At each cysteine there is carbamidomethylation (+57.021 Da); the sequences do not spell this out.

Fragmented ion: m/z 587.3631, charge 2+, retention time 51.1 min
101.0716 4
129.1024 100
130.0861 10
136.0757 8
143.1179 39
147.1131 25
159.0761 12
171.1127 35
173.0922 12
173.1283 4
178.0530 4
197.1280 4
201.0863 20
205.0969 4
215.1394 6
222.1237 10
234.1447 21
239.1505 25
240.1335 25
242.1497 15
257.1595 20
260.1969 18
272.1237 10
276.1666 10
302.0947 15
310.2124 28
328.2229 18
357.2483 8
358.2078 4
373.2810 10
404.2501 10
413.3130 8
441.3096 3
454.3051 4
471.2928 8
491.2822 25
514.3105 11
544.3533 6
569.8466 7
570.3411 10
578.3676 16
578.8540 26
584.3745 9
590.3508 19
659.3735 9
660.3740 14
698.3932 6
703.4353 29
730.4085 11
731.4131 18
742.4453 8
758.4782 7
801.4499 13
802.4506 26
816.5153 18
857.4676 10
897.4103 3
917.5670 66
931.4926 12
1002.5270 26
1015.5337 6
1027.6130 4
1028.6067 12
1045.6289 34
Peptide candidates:
* KQTILVSGLSK (prob. 99%)
Formula: C52H96N14O16
Precursor mass error: -1.0 ppm
Matched intensity: 62%
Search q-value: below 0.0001
Species: Liquorilactobacillus hordei
Precursor neutral mass: 1172.712 Da
Assigned peaks: y1 (147.1131), y2 (234.1447), y4 (404.2501), y5 (491.2822), y6 (590.3508), y7 (703.4353), y8 (816.5153), y9 (917.5670), y10 (1045.6289), b2 (257.1595), b3 (358.2078), b4 (471.2928), b5 (584.3745), b10 (1027.6130), b10++ (514.3105), y1-H2O (129.1024), y1-NH3 (130.0861), y10-NH3 (1028.6067), b2-H2O (239.1505), b2-NH3 (240.1335), precursor-NH3++ (578.8540), int GL-CO (143.1179), int GL (171.1127), int TI-H2O (197.1280), int TI (215.1394), int TIL-H2O (310.2124), int TIL (328.2229), Q immonium (101.0716)

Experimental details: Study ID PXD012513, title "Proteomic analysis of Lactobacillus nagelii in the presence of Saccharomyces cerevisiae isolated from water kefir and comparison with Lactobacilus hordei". Recorded for this sample: organism: Liquorilactobacillus hordei; strain: TMW 1.1822; material: whole culture cells; treatment: none (single culture); time: 10 hour; medium: water kefir medium. Proteolysis was carried out with trypsin. The peptide ions were fragmented by HCD; the mass spectrometer was Q Exactive HF.